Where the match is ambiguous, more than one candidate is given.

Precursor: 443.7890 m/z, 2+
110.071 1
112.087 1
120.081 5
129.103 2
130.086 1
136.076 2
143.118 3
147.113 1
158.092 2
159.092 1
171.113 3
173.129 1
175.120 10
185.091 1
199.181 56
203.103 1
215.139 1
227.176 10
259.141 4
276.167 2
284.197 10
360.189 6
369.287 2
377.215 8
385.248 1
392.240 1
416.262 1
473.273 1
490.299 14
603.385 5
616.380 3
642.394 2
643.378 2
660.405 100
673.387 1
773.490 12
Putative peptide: LIGLITTR - firm, 99%
Explained intensity: 92%
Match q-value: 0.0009
Precursor neutral mass: 885.563 Da
Residues whose order the peaks leave open: none
Assigned peaks: 112.087 (Imm-R-17) | 143.118 (int IG-28) | 158.092 (y1-17) | 171.113 (int IG) | 175.120 (y1) | 185.091 (int TT-18) | 199.181 (a2) | 203.103 (int TT) | 215.139 (int IT) | 227.176 (b2) | 259.141 (y2-17) | 276.167 (y2) | 284.197 (b3) | 360.189 (y3-17) | 377.215 (y3) | 385.248 (int GLIT) | 473.273 (y4-17) | 490.299 (y4) | 603.385 (y5) | 642.394 (y6-18) | 643.378 (y6-17) | 660.405 (y6) | 773.490 (y7)

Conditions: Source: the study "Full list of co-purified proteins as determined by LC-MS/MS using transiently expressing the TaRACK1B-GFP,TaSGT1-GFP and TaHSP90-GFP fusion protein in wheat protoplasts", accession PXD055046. The biological material was derived from Triticum aestivum. Sample conditions: material: protoplasts; genotype: transient expression of TaSGT1-GFP; treatment: bait TaSGT1-GFP; time: 16 h after transfection; extract: immunoprecipitation eluate. Protein cleavage by trypsin. Fragmentation by HCD.